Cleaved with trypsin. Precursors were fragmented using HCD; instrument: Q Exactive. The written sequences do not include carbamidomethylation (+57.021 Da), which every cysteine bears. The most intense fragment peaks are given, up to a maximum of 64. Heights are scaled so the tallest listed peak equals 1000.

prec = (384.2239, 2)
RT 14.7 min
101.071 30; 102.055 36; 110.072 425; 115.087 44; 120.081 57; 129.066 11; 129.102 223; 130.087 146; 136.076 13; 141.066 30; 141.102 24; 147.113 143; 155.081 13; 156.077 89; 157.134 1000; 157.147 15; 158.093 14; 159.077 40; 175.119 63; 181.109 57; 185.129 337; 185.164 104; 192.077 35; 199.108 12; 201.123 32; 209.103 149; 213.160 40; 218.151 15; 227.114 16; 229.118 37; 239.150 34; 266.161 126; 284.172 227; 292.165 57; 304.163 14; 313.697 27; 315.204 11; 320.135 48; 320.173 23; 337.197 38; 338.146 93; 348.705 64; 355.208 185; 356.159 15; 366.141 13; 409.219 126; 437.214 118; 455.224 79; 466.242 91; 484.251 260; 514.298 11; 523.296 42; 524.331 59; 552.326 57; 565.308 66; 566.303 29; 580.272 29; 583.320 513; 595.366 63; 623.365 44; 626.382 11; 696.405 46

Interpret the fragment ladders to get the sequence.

The precursor appears at m/z 384.2239 with charge 2+; its neutral mass is 766.433 Da.

y series, C-terminal end first, starting from the mass of water plus a proton (19.018):
y1 147.113: +128.095 = K
y2 284.172: +137.059 = H
y3 355.208: +71.036 = A
y4 484.251: +129.043 = E
y5 583.320: +99.069 = V
y6 696.405: +113.085 = L/I
Gap from the last y ion to MH+: 71.04 = A

The peptide matched here is ALVEAHK; its mass is calculated as 766.434 Da. The ladders do not distinguish L from I.

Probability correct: 99%
Annotation:
  102.06 immonium E
  110.07 immonium H
  129.10 y1-H2O
  130.09 y1-NH3
  147.11 y1
  157.13 a2
  181.11 internal AH-CO
  185.13 b2
  185.16 internal LV-CO
  201.12 internal VE-CO
  209.10 internal AH
  213.16 internal LV
  229.12 internal VE
  266.16 y2-H2O
  284.17 y2
  292.17 y5²⁺
  320.14 internal EAH-H2O
  337.20 y3-H2O
  338.15 internal EAH
  348.71 y6²⁺
  355.21 y3
  437.21 internal VEAH
  466.24 y4-H2O
  484.25 y4
  565.31 y5-H2O
  583.32 y5
  696.41 y6